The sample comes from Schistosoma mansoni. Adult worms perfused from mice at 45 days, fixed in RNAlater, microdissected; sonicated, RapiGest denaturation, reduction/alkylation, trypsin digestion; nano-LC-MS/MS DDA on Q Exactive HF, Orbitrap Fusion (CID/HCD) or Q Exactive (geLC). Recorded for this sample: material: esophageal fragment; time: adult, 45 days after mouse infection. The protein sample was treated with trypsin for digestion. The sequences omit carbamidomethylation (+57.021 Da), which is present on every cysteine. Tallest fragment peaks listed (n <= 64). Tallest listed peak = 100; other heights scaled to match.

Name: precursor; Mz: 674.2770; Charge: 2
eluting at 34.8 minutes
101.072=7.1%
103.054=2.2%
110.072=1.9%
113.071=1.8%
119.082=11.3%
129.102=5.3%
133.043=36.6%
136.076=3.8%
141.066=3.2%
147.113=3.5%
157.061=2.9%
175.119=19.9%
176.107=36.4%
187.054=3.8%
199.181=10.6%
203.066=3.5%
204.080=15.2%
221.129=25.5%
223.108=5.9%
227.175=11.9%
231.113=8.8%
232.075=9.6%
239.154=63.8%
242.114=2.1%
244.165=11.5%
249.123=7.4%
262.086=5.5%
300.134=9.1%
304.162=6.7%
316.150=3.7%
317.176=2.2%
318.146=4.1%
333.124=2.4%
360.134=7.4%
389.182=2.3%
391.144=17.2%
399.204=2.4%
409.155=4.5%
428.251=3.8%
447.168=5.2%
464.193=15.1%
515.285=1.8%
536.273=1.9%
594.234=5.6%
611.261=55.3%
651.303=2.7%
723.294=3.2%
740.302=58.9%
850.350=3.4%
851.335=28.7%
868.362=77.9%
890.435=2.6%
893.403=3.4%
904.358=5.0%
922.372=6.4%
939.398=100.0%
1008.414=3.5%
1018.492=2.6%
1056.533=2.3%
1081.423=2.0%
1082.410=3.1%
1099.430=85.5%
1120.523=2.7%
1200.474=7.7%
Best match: FTCAQEFCER 0.99
Formula: C56H82N16O19S2; Theoretical neutral mass: 1346.5384 Da; Mass error: +0.8 ppm; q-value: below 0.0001; Source protein: Citrate synthase (A0A3Q0KVH9); Position in protein: 358-367; Stretches of unproven order: none
Labelled peaks: 175.119 [y1+], 304.162 [y2+], 464.193 [y3+], 611.261 [y4+], 740.302 [y5+], 868.362 [y6+], 939.398 [y7+], 1099.430 [y8+], 1200.474 [y9+], 249.123 [b2+], 409.155 [b3+], 447.168 [y3-NH3+], 594.234 [y4-NH3+], 850.350 [y6-H2O+], 851.335 [y6-NH3+], 922.372 [y7-NH3+], 1081.423 [y8-H2O+], 1082.410 [y8-NH3+], 231.113 [b2-H2O+], 391.144 [b3-H2O+], 221.129 [a2+], 204.080 [int(CA-CO)], 232.075 [int(CA)], 262.086 [int(TC)], 333.124 [int(TCA)], 360.134 [int(CAQ)], 101.072 [imm(Q)], 133.043 [imm(C(cam))]
Probably mixed in: LLVQNQDEM(+15.99)IK, 2+, precursor 673.85. Ions: 147.113 [y1+], 227.175 [b2+], 536.273 [y4+], 651.303 [y5+], 893.403 [y7+], 1120.523 [y9+]